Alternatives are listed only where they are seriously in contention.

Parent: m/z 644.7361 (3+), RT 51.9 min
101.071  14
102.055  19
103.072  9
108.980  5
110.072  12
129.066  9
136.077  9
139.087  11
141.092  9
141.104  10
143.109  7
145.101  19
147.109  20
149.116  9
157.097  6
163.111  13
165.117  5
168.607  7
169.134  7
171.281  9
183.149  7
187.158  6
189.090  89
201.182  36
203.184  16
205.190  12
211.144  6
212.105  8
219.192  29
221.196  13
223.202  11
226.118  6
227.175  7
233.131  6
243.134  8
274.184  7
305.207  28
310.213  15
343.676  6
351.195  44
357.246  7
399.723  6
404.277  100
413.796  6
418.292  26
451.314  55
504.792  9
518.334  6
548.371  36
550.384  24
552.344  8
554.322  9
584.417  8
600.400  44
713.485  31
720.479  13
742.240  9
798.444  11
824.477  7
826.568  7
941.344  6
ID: (itraq8)-VPVLLEEQGIVK(itraq8)
Posterior probability: 0.99
Other contenders: none close
Modifications: an iTRAQ 8-plex tag on the N-terminus and an iTRAQ 8-plex tag on K12; Formula: C75[13C]14H154N20[15N]2O24; Monoisotopic mass: 1931.1917 Da; Bond coverage: 7 of 11; Taxon: Capra hircus; Observed mass: 1931.186 Da
Peak assignments:
101.071  14 <immonium Q>
102.055  19 <immonium E>
103.072  9 <n/a>
108.980  5 <n/a>
110.072  12 <n/a>
129.066  9 <n/a>
136.077  9 <n/a>
139.087  11 <n/a>
141.092  9 <n/a>
141.104  10 <n/a>
143.109  7 <n/a>
145.101  19 <n/a>
147.109  20 <n/a>
149.116  9 <n/a>
157.097  6 <n/a>
163.111  13 <n/a>
165.117  5 <n/a>
168.607  7 <n/a>
169.134  7 <n/a>
171.281  9 <n/a>
183.149  7 <n/a>
187.158  6 <n/a>
189.090  89 <n/a>
201.182  36 <n/a>
203.184  16 <n/a>
205.190  12 <n/a>
211.144  6 <n/a>
212.105  8 <n/a>
219.192  29 <n/a>
221.196  13 <n/a>
223.202  11 <n/a>
226.118  6 <n/a>
227.175  7 <n/a>
233.131  6 <n/a>
243.134  8 <n/a>
274.184  7 <n/a>
305.207  28 <n/a>
310.213  15 <internal-PVL>
343.676  6 <n/a>
351.195  44 <n/a>
357.246  7 <n/a>
399.723  6 <n/a>
404.277  100 <b1>
413.796  6 <n/a>
418.292  26 <n/a>
451.314  55 <y1>
504.792  9 <n/a>
518.334  6 <n/a>
548.371  36 <n/a>
550.384  24 <y2>
552.344  8 <n/a>
554.322  9 <n/a>
584.417  8 <n/a>
600.400  44 <b3>
713.485  31 <b4>
720.479  13 <y4>
742.240  9 <n/a>
798.444  11 <n/a>
824.477  7 <n/a>
826.568  7 <b5>
941.344  6 <n/a>

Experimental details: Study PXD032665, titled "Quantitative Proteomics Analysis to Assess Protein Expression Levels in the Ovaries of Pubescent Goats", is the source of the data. The analysed material came from Capra hircus. Digested with trypsin. Spectra from Q Exactive HF.